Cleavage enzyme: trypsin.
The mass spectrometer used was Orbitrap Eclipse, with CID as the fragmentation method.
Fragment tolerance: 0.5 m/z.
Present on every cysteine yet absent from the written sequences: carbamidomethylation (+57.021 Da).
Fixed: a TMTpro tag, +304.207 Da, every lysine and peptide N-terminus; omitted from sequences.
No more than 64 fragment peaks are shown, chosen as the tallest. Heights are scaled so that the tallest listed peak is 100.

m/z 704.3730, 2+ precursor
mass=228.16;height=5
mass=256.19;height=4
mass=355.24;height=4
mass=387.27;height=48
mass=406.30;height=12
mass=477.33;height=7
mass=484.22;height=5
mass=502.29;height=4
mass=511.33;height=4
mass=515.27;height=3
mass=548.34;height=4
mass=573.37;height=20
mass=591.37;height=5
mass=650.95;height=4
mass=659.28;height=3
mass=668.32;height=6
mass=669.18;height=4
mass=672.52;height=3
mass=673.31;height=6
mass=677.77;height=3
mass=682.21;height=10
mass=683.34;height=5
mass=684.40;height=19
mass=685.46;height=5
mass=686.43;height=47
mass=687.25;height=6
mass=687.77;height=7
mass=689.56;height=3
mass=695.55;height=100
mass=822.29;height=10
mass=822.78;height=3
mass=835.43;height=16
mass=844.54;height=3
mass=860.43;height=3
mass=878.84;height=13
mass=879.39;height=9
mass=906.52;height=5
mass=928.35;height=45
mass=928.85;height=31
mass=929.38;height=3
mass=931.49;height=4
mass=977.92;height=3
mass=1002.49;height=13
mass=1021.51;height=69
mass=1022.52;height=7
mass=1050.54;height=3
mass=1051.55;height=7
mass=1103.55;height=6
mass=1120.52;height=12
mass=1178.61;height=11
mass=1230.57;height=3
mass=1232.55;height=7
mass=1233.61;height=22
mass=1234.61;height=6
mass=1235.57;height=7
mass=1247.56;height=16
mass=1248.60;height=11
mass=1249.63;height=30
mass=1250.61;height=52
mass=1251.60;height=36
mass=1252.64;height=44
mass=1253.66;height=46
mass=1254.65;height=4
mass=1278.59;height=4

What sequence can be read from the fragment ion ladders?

The precursor sits at m/z 704.3730 with charge 2+, so the neutral mass is 1406.731 Da.

y series from the C-terminal end, starting value H2O + H+ (19.018):
y 387.27: +368.25 = an unassigned stretch
y 502.29: +115.02 = D
y 931.49: +429.20 = an unassigned stretch
y 1002.49: +71.00 = A
Taking the last y ion from MH+ leaves 405.25 = T with the terminal +304.21

b ions in order from the N-terminus, measured from a proton (1.007):
b1 406.30: +405.29 = T with the terminal +304.21
b2 477.33: +71.03 = A
b3 591.37: +114.04 = N
b5 835.43: +244.06 = a gap that may be D + E, or F + P, or L/I + M, or M(+15.99) + P (this step gives no order)
b6 906.52: +71.09 = A
b7 1021.51: +114.99 = D
b8 1120.52: +99.01 = V
b9 1233.61: +113.09 = L/I
MH+ minus water minus the last b ion: 156.12 = R

So far the sequence reads TAN{244.06}ADVLR, with masses in place of the unread parts. L stands for leucine or isoleucine, which have the same mass.

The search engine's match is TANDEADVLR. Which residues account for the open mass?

The gap of 244.06 is DE, calculated 244.070.
The whole peptide comes to 1406.733 Da, against 1406.731 measured.

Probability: 0.99
Peak assignments: y3 = 387.27 | b1 = 406.30 | b2 = 477.33 | y4-H2O = 484.22 | y4 = 502.29 | y5 or b3-H2O = 573.37 | b3 = 591.37 | y6-H2O = 684.40 | precursor-H2O^2 = 695.55 | b5 = 835.43 | b6 = 906.52 | y8 = 931.49 | y9 = 1002.49 | b7 = 1021.51 | b7+i = 1022.52 | b8-NH3 = 1103.55 | b8 = 1120.52 | b9 = 1233.61 | b9+i = 1234.61